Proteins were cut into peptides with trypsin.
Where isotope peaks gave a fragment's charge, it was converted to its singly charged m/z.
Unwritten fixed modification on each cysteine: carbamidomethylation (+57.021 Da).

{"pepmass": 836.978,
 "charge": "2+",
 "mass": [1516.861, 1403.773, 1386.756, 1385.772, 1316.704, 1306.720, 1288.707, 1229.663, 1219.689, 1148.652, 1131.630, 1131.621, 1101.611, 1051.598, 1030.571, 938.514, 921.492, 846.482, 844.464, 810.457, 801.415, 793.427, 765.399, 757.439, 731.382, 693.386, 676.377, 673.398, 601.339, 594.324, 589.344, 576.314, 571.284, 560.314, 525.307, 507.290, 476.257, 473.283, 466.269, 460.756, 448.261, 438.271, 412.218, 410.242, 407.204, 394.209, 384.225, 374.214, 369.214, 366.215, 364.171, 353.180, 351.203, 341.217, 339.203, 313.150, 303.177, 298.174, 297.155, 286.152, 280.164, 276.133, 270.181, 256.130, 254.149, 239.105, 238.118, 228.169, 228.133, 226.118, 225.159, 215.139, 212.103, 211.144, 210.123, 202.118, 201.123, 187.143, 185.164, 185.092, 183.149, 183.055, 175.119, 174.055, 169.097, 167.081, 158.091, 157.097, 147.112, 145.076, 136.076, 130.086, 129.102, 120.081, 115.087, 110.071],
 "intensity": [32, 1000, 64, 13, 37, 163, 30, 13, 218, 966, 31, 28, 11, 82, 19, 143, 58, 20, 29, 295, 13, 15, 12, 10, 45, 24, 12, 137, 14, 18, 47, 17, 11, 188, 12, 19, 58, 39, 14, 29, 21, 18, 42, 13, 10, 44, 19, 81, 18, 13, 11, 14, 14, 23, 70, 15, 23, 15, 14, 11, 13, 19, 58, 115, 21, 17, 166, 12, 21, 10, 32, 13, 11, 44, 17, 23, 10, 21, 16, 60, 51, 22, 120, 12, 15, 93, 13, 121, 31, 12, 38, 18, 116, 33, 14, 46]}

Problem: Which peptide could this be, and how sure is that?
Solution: GVIPSAPLQHISVAQR
Assignment confidence: 0.99
Close rivals: none close

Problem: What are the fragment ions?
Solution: 110.071 (Imm-H) | 129.102 (a2) | 157.097 (b2) | 158.091 (y1-NH3) | 167.081 (int PS-H2O) | 169.097 (int AP) | 175.119 (y1) | 183.149 (int IP-CO) | 185.092 (int PS) | 201.123 (int IS) | 211.144 (int IP) | 238.118 (int PSA-H2O) | 256.130 (int PSA) | 270.181 (b3) | 280.164 (int IPS-H2O) | 286.152 (y2-NH3) | 298.174 (int IPS) | 303.177 (y2) | 339.203 (int PLQ) | 353.180 (int PSAP) | 369.214 (int IPSA) | 374.214 (y3) | 410.242 (int APLQ) | 460.756 (y8-H2O++) | 466.269 (int PSAPL) | 473.283 (y4) | 507.290 (b6-H2O) | 525.307 (b6) | 560.314 (y5) | 589.344 (int PLQHI) | 594.324 (int PSAPLQ) | 601.339 (y11-H2O++) | 673.398 (y6) | 676.377 (int PLQHIS) | 693.386 (y13-H2O++) | 793.427 (y7-NH3) | 810.457 (y7) | 921.492 (y8-NH3) | 938.514 (y8) | 1051.598 (y9) | 1131.630 (y10-NH3) | 1148.652 (y10) | 1219.689 (y11) | 1288.707 (y12-H2O) | 1306.720 (y12) | 1385.772 (y13-H2O) | 1386.756 (y13-NH3) | 1403.773 (y13) | 1516.861 (y14)

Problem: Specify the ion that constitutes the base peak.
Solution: Peak m/z 1403.773 -> y13: the last 13 residues (PSAPLQHISVAQR), charge 1+.

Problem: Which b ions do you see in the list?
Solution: b2, b3 and b6.

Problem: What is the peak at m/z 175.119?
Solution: Assignment for m/z 175.119: y1, i.e. the last residue (R), charge 1+.

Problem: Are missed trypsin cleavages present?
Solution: None present.